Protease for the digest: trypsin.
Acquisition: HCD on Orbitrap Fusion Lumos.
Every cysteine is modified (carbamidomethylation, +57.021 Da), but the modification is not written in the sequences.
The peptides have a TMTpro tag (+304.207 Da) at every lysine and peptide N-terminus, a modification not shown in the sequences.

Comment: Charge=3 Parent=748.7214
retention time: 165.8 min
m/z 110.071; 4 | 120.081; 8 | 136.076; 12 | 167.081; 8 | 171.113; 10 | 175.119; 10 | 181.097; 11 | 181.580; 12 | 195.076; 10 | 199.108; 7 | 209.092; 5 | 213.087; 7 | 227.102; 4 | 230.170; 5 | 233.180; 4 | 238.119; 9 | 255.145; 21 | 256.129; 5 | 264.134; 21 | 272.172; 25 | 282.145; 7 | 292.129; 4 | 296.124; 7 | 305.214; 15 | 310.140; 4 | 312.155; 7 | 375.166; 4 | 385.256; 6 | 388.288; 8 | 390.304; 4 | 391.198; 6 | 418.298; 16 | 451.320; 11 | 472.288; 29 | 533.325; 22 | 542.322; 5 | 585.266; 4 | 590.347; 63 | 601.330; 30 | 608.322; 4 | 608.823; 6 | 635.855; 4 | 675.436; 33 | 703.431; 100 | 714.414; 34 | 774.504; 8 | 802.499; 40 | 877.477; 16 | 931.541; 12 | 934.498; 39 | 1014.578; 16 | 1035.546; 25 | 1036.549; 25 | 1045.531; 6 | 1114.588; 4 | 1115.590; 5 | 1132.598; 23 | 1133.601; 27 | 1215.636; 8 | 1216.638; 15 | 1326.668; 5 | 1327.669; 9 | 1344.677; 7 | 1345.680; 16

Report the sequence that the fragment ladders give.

Given a precursor m/z of 748.7214 and a charge of 3+, the neutral mass equals 2243.142 Da.

Reading from the C-terminal end, the y series starts at water plus a proton (19.018):
y1 175.119: +156.101 = R
y2 272.172: +97.053 = P
y3 385.256: +113.084 = L/I
y4 472.288: +87.032 = S
y5 601.330: +129.042 = E
y6 714.414: +113.084 = L/I
y7 877.477: +163.063 = Y
y8 934.498: +57.021 = G
y9 1035.546: +101.048 = T
y10 1132.598: +97.052 = P
From the final y ion to the whole peptide (MH+): 1111.55 = a gap, not read here

b ions, from the N-terminus, starting at a proton (1.007):
b1 418.298: +417.291 = L/I with the terminal +304.21
b2 533.325: +115.027 = D
b3 590.347: +57.022 = G
b4 703.431: +113.084 = L/I
b5 802.499: +99.068 = V
b6 931.541: +129.042 = E

b 931.541 plus y 1132.598 differs from the neutral mass plus two protons by 181.02 = T(+79.97)

So the match is LDGLVET[Phospho]PTGYIESLPR, and its mass works out to 2243.141 Da. Note that the steps do not separate L from I.

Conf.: 99%
Labelled peaks:
703.43  b(4)
590.35  b(3)
802.50  b(5)
934.50  y(8)
714.41  y(6)
675.44  a(4)
601.33  y(5)
472.29  y(4)
1133.60  y(10) isotope
1036.55  y(9) isotope
1035.55  y(9)
272.17  y(2)
1132.60  y(10)
533.33  b(2)
255.15  y(2)-17
1014.58  b(7)-98
418.30  b(1)
877.48  y(7)
305.21  cleaved tag
136.08  imm. Y
931.54  b(6)
181.10  internal PT-18
175.12  y(1)
171.11  internal GL
238.12  internal PTG-18
1215.64  y(11)-98
774.50  a(5)
1344.68  y(12)-98
199.11  internal PT
385.26  y(3)
1115.59  y(10)-18 isotope
256.13  internal PTG
390.30  a(1)
1114.59  y(10)-18
608.32  y(11)-98^2